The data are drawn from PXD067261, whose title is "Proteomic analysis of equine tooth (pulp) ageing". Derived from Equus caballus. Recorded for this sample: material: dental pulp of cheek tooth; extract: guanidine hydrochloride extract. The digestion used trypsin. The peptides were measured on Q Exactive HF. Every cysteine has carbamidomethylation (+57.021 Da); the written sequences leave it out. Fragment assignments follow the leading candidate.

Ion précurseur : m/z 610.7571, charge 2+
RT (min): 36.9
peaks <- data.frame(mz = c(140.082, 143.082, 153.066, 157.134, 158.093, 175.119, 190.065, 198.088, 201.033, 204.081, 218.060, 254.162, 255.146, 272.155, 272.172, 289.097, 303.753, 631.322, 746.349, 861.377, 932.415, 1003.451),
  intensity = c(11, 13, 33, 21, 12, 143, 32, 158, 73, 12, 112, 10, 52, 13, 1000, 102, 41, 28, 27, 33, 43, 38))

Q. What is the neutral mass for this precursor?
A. The neutral mass is 1219.500 Da, from (m/z − 1.00728) × 2.

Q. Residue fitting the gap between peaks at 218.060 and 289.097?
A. The residue matching the gap of 71.037 is alanine (A), residue mass 71.037.

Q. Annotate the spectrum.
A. internal AA (143.082), y1-NH3 (158.093), y1 (175.119), a2 (190.065), b2 (218.060), y2-H2O (254.162), y2-NH3 (255.146), y2 (272.172), b3 (289.097), y5 (631.322), y6 (746.349), y7 (861.377), y8 (932.415), y9 (1003.451)

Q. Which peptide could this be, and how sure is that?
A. GCAADDIMDPR (near certain)

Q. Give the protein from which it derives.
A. Integrin beta (ITGB2, A0A5F5PT22), residues 173 to 183.